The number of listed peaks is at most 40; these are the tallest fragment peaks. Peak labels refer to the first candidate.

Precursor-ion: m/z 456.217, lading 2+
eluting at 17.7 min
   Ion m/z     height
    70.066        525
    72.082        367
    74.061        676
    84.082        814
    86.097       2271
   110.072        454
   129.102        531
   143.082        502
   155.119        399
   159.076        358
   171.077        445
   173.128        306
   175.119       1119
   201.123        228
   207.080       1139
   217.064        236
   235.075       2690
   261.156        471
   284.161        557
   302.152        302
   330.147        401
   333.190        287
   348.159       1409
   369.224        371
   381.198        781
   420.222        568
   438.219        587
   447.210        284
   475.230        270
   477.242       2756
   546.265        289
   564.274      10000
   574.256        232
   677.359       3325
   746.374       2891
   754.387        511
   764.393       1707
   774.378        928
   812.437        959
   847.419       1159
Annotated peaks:
564.27 → y6
677.36 → y7
746.37 → y8-H2O
477.24 → y5
235.08 → b2
86.10 → immonium L/I
764.39 → y8
348.16 → b3
207.08 → a2
175.12 → y1
420.22 → y4
284.16 → b3-CH4SO
171.08 → b2-CH4SO
330.15 → b3-H2O
159.08 → int. SA
173.13 → int. SI-CO
546.27 → y6-H2O
333.19 → y3
447.21 → p-H2O²⁺
217.06 → b2-H2O
201.12 → int. SI
Proposed peptide: M[Oxidation]SISGSSAR [very high, 99%]
Modified residues: oxidation on M1
Chemical formula: C34H62N12O15S
Calculated mass: 910.4178 Da
Share of listed intensity explained: 75%
Bonds covered: 7 of 8
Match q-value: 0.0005
From protein: Poly(U)-binding-splicing factor PUF60 (PUF60, Q9UHX1)
Protein's organism: Homo sapiens
Stretches of unproven order: S7-A8

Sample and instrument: Organism of origin: Homo sapiens. A protease was not used on the sample before the peptides were measured. MS used: orbitrap.